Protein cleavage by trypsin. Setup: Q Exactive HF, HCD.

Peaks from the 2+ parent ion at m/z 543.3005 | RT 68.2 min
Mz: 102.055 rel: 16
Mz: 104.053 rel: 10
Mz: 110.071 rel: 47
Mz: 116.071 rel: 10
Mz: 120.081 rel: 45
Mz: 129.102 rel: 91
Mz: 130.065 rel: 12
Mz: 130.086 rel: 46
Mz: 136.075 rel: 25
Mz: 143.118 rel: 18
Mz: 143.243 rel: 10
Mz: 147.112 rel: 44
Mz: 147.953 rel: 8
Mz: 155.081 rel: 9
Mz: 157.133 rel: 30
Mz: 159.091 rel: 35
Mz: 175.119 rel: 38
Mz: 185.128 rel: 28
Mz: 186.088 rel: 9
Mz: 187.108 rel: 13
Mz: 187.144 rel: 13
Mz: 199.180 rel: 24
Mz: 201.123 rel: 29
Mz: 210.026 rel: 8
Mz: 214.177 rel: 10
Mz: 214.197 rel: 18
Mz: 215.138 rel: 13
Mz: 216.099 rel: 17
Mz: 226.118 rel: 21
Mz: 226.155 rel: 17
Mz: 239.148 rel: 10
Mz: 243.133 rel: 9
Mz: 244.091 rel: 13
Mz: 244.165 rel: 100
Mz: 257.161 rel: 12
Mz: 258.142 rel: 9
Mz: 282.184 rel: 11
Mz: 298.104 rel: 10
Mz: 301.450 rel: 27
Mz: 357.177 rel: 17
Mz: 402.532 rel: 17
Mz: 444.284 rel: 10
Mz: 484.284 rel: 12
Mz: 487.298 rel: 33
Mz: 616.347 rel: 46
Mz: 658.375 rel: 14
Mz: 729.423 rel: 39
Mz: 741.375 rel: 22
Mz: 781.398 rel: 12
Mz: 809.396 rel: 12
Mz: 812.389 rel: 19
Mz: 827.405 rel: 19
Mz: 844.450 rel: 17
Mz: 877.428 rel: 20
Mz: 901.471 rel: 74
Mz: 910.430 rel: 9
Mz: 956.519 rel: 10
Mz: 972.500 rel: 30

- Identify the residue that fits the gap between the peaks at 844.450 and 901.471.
  The gap comes to 57.021. The residue that fits is glycine (G), residue mass 57.021.

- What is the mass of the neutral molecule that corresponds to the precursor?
  1084.586 Da, found by subtracting 1.00728 from the m/z and multiplying the difference by 2.

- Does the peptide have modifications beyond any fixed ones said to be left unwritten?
  Negative.

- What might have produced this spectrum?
  1) LAGDIEAAAVR: 0.99

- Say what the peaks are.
  175.119 [y1], 487.298 [y5], 729.423 [y7], 844.450 [y8], 901.471 [y9], 972.500 [y10], 185.128 [b2], 357.177 [b4], 741.375 [b8], 257.161 [y2-NH3], 157.133 [a2], 244.091 [internal AGD], 102.055 [Imm-E]